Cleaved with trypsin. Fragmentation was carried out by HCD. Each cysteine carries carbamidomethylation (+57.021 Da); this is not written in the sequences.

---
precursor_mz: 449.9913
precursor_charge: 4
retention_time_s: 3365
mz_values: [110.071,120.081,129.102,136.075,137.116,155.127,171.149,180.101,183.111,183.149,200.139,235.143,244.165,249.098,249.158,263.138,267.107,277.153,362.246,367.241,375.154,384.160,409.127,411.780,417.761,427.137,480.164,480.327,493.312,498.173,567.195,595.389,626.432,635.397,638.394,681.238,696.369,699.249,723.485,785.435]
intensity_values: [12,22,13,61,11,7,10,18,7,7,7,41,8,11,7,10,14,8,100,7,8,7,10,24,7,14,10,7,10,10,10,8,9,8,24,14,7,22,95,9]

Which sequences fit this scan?
EHCASNIYVPIRLPK
How sure: confident

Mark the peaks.
Imm-H	110.071
y1-H2O	129.102
Imm-Y	136.075
internal YV-CO	235.143
y2	244.165
b2-H2O	249.098
internal IY-CO	249.158
internal YV	263.138
b2	267.107
internal IY	277.153
y6 2+	362.246
internal PIR	367.241
b3-H2O	409.127
y7 2+	411.780
b3	427.137
b4-H2O	480.164
internal PIRL	480.327
y8 2+	493.312
b4	498.173
b5-H2O	567.195
y5	626.432
b6-H2O	681.238
b6	699.249
y6	723.485

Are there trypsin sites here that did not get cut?
Missed cleavage count: 1; located after R12.

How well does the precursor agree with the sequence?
-2.4 ppm, based on a calculated m/z of 449.9924.